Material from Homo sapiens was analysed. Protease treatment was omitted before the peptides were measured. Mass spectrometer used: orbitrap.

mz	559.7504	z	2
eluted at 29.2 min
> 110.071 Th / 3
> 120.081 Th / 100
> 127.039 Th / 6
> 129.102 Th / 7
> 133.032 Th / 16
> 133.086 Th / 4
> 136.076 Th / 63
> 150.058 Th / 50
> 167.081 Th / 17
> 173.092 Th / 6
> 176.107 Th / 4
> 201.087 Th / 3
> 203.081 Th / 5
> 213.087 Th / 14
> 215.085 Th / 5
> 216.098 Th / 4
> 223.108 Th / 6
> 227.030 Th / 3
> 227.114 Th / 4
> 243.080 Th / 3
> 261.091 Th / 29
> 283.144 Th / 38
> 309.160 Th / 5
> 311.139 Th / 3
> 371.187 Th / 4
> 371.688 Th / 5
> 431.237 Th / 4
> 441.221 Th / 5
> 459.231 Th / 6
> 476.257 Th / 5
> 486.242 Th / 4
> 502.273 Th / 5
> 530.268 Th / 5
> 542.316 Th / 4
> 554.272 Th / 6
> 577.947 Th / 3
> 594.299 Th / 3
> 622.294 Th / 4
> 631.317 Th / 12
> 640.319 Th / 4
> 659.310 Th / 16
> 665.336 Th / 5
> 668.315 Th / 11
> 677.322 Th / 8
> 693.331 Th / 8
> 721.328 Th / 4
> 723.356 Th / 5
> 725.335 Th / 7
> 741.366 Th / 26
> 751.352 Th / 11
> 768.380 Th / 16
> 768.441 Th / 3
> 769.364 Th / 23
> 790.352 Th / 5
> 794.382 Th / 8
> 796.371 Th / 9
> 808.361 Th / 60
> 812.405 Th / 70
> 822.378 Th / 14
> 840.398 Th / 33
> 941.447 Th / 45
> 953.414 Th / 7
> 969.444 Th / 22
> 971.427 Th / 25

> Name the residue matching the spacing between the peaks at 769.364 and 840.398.
Spacing 71.034 -> alanine (A), residue mass 71.037.

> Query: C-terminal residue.
Methionine, written M.

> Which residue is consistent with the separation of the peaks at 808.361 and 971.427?
A gap of 163.066 fits tyrosine (Y), residue mass 163.063.

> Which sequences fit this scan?
FYSRNTAEM
Reliability: confident

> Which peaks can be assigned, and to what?
imm F = 120.081, a7 = 812.405, imm Y = 136.076, y7 = 808.361, y1 = 150.058, a8 = 941.447, a2 = 283.144, b7 = 840.398, y2-18 = 261.091, a6 = 741.366, y8 = 971.427, b6 = 769.364, b8 = 969.444, b6-18 = 751.352, b5 = 668.315, y8-18 = 953.414, int. TA = 173.092, b4 = 554.272, int. SRNT = 459.231, y7-18 = 790.352, a5 = 640.319, int. NT = 216.098, y6 = 721.328, b2 = 311.139, int. AE = 201.087

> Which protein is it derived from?
Serine/threonine-protein kinase Sgk1 (SGK1, O00141), residues 297 to 305.

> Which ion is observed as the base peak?
Peak at m/z 120.081, assigned imm F: the immonium ion of phenylalanine.

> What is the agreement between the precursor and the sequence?
Taking 559.7504 as the calculated m/z, the error equals 0.0 ppm.

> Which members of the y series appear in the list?
y1, y6, y7 and y8.